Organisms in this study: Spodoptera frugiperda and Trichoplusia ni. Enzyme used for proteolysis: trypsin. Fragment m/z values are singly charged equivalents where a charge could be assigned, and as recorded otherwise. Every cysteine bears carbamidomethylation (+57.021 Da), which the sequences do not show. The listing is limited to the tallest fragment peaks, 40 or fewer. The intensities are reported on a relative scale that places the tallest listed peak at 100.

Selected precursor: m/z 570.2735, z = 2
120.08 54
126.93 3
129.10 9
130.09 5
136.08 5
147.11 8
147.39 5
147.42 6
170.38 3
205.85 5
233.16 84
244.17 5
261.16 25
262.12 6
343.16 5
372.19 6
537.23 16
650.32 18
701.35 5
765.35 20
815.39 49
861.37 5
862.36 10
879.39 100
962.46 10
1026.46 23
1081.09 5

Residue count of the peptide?
9 residues long.

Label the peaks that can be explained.
147.11 = y1 +K; 537.23 = y4 +M[Oxidation]EN; 650.32 = y5 +L; 765.35 = y6 +D; 1026.46 = y8 +FN; 261.16 = b2 +LF; 879.39 = b7; 129.10 = y1-H2O; 130.09 = y1-NH3; 372.19 = y3-H2O; 701.35 = y6-CH4SO; 815.39 = y7-CH4SO; 962.46 = y8-CH4SO; 861.37 = b7-H2O; 862.36 = b7-NH3; 233.16 = a2; 262.12 = FN internal; 343.16 = NDL internal; 120.08 = imm. F

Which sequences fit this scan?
{"LFNDLM[Oxidation]ENK": "very strong, 99%"}

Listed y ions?
y1, y4, y5, y6 and y8.